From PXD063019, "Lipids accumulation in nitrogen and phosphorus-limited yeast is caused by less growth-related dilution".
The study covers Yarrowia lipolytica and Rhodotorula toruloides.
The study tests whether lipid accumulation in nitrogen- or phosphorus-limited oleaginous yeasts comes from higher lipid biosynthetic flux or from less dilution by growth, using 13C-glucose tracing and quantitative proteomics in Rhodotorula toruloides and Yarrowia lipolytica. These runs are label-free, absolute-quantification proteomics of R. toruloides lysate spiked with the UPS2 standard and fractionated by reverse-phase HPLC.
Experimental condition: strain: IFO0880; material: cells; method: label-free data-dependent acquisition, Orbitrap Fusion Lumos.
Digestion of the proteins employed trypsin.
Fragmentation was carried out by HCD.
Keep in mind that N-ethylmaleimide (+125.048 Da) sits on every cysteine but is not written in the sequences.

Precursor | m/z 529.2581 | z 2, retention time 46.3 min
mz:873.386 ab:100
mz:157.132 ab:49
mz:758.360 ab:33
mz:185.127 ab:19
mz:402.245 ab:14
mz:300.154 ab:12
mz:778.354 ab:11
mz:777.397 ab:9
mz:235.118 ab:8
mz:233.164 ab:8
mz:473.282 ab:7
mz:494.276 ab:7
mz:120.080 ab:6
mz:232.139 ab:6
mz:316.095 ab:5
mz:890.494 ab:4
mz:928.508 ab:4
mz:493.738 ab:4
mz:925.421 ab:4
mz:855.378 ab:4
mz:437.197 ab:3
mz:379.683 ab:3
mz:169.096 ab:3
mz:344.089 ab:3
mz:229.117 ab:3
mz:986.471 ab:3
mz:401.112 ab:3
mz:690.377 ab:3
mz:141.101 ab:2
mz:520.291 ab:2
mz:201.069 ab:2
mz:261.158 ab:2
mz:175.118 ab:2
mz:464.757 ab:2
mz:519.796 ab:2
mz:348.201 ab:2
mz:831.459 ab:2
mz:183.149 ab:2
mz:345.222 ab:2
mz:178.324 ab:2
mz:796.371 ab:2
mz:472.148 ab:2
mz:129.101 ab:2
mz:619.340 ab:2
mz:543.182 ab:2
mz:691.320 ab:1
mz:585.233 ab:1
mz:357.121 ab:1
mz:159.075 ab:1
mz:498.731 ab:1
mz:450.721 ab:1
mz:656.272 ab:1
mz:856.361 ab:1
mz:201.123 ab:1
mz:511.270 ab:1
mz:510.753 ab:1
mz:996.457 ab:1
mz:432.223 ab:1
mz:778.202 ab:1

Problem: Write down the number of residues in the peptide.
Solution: The peptide has 10 residues.

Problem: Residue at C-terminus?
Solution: Arginine (R)

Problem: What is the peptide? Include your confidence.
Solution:
#1 ALDCGAGIGR (99%)

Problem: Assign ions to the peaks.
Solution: y1 (175.118); y2 (232.139); y3 (345.222); y4 (402.245); y5 (473.282); y7 (758.360); y7^2 (379.683); y8 (873.386); y8^2 (437.197); y9 (986.471); y9^2 (493.738); b2 (185.127); b3 (300.154); b5 (585.233); b6 (656.272); y8-H2O (855.378); y8-NH3 (856.361); a2 (157.132); int(LD-CO) (201.123); int(LD) (229.117); int(DC-CO) (316.095); int(DC) (344.089); int(CGA) (357.121); int(DCG) (401.112); int(DCGA) (472.148)